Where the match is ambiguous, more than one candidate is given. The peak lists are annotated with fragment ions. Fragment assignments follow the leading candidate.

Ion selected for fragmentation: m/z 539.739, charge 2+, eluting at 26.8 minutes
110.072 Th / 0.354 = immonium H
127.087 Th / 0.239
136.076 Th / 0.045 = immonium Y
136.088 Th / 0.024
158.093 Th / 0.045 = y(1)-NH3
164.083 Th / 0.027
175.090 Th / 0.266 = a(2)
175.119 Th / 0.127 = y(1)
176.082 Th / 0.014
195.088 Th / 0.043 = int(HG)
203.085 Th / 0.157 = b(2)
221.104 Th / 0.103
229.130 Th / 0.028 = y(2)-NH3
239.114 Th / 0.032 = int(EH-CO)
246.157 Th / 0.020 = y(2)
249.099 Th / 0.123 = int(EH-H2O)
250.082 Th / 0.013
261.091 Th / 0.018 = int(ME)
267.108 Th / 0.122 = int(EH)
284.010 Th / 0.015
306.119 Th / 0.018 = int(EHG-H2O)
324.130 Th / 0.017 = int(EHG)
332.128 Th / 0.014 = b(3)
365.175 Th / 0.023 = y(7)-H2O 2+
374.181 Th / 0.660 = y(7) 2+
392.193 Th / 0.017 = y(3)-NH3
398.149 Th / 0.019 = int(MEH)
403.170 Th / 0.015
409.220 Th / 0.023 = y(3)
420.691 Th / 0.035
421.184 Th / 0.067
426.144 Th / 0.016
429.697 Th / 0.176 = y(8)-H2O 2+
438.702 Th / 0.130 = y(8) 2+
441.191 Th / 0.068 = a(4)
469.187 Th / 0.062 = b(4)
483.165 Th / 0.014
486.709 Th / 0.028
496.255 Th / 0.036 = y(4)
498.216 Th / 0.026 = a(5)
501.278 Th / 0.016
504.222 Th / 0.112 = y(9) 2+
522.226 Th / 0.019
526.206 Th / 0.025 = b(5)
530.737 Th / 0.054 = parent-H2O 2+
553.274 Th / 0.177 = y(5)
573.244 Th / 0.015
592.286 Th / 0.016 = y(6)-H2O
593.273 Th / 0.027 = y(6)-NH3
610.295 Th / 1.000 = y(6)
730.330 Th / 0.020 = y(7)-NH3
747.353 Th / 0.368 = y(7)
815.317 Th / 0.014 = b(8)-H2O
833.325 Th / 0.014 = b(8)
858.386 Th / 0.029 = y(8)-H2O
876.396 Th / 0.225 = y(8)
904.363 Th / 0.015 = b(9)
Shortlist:
  AMEHGGSYAR	99%
Intensity explained: 88%; Bonds covered: 9 of 9; Species: Homo sapiens; Precursor neutral mass: 1077.463 Da; Order taken from the database: none

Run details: Sampled organism(s): Homo sapiens. Dissociation method: HCD.